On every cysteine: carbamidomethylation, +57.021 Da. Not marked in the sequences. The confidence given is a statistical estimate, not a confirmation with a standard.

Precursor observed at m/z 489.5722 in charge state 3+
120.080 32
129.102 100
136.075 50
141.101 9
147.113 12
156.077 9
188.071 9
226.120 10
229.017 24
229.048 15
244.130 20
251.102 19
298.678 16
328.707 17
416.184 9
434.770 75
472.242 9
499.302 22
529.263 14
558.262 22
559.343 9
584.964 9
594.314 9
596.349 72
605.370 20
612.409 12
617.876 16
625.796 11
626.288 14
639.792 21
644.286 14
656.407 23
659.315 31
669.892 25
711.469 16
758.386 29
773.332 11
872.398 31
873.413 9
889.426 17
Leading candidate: KN[+0.9840]GDLDEVKDYVA 98%
Modified residues: deamidation on N2
Precursor mass error: +0.8 ppm
Intensity explained: 25%
Cleavages seen: 8 of 12
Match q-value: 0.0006
Source protein: Myotrophin (MTPN, P58546)
Species: Homo sapiens
Measured neutral mass: 1465.695 Da
Residues whose order the peaks leave open: K1-N2, G3-D4, K9-D10, V12-A13
Labelled peaks:
120.080 32 unknown
129.102 100 unknown
136.075 50 imm Y
141.101 9 unknown
147.113 12 unknown
156.077 9 unknown
188.071 9 unknown
226.120 10 b2-H2O
229.017 24 unknown
229.048 15 unknown
244.130 20 b2
251.102 19 unknown
298.678 16 unknown
328.707 17 unknown
416.184 9 b4
434.770 75 unknown
472.242 9 int(DEVK)
499.302 22 unknown
529.263 14 b5
558.262 22 b10^2
559.343 9 unknown
584.964 9 unknown
594.314 9 unknown
596.349 72 unknown
605.370 20 unknown
612.409 12 unknown
617.876 16 unknown
625.796 11 unknown
626.288 14 b6-H2O
639.792 21 b11^2
644.286 14 b6
656.407 23 unknown
659.315 31 unknown
669.892 25 unknown
711.469 16 unknown
758.386 29 unknown
773.332 11 b7
872.398 31 b8
873.413 9 unknown
889.426 17 unknown

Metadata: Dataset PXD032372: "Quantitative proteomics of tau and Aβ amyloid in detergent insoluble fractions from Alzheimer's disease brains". Material from Homo sapiens was analysed. The proteins underwent Lys-N digestion. Recorded with HCD fragmentation (instrument: Orbitrap Eclipse).